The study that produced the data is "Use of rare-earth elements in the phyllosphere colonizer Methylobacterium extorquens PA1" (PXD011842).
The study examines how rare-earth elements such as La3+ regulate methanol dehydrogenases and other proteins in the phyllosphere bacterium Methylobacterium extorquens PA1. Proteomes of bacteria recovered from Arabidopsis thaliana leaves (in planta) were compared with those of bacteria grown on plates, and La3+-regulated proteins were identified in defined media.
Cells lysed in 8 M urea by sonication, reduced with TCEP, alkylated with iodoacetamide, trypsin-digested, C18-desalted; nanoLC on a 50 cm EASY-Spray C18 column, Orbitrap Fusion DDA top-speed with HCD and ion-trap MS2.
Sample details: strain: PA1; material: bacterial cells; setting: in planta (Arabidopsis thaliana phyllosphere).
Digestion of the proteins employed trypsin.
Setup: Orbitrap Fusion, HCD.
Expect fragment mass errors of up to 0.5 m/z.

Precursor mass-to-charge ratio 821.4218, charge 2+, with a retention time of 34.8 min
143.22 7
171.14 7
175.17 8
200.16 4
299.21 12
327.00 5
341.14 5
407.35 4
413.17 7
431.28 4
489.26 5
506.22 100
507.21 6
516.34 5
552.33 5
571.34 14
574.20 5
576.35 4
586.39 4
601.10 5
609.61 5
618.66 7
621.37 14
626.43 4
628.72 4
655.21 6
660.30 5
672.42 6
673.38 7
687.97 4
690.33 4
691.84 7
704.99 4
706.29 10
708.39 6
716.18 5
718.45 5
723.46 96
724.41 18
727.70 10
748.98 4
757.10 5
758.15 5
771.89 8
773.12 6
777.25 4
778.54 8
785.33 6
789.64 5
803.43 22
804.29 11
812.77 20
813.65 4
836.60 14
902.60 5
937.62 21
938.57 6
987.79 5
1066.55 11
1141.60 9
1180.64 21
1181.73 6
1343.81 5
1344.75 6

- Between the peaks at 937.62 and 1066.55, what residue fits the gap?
  The gap equals 128.93 and corresponds to glutamate (E), which has a residue mass of 129.04.

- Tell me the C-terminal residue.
  That is arginine (R).

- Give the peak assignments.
  143.22 → a2
171.14 → b2
175.17 → y1
299.21 → b3
413.17 → y3
552.33 → y5-NH3
576.35 → b5
626.43 → y6
672.42 → y12(2+)
723.46 → y7
724.41 → y7 iso1
771.89 → y14(2+)
812.77 → prec-H2O(2+)
836.60 → y8
902.60 → b8-NH3
937.62 → y9
938.57 → y9 iso1
1066.55 → y10
1180.64 → y11
1181.73 → y11 iso1
1343.81 → y12

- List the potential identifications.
  VAQYNETLPGGVTHR (0.99)